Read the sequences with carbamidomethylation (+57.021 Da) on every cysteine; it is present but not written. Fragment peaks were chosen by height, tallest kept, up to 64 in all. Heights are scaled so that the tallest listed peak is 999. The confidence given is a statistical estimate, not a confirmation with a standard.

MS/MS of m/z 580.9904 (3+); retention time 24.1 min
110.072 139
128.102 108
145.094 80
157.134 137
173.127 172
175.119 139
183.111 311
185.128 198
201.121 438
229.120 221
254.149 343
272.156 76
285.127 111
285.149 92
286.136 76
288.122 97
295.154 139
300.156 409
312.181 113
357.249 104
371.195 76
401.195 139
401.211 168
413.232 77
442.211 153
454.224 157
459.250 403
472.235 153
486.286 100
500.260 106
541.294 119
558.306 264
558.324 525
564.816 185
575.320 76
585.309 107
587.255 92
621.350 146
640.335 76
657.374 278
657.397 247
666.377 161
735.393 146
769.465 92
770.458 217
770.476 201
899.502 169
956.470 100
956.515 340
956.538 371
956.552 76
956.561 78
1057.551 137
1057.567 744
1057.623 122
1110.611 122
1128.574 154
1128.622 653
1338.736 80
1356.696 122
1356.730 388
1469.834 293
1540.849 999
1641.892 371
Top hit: VTAIDIATGELVVFHR
Chance of being right: 0.99
Modified residues: none; Calculated monoisotopic mass: 1739.9570 Da; Precursor mass error: -4.4 ppm; Backbone bonds with an ion: 15 of 15; Order taken from the database: none
Fragment assignments:
110.072 139 imm H
128.102 108 ?
145.094 80 ?
157.134 137 int. AI-CO
173.127 172 a2
175.119 139 y1
183.111 311 b2-H2O
185.128 198 int. AI
201.121 438 b2
229.120 221 int. ID
254.149 343 b3-H2O
272.156 76 b3
285.127 111 ?
285.149 92 ?
286.136 76 ?
288.122 97 int. TGE
295.154 139 y2-NH3
300.156 409 int. AID
312.181 113 y2
357.249 104 ?
371.195 76 ?
401.195 139 ?
401.211 168 ?
413.232 77 ?
442.211 153 y3-NH3
454.224 157 ?
459.250 403 y3
472.235 153 ?
486.286 100 ?
500.260 106 b5
541.294 119 y4-NH3
558.306 264 y4
558.324 525 ?
564.816 185 y10++
575.320 76 precursor-NH3+++
585.309 107 ?
587.255 92 ?
621.350 146 y11++
640.335 76 y5-NH3
657.374 278 y5
657.397 247 ?
666.377 161 b7-H2O
735.393 146 y13++
769.465 92 ?
770.458 217 ?
770.476 201 y6
899.502 169 y7
956.470 100 ?
956.515 340 ?
956.538 371 y8
956.552 76 ?
956.561 78 ?
1057.551 137 ?
1057.567 744 y9
1057.623 122 ?
1110.611 122 y10-H2O
1128.574 154 ?
1128.622 653 y10
1338.736 80 y12-H2O
1356.696 122 ?
1356.730 388 y12
1469.834 293 y13
1540.849 999 y14
1641.892 371 y15

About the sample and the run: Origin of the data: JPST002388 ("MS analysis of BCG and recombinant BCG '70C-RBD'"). Sample details: organism: Mycobacterium bovis BCG; medium: Sauton medium; extract: SDS-PAGE gel band, in-gel trypsin digest. The digest was prepared with trypsin. Instrument: TripleTOF 5600.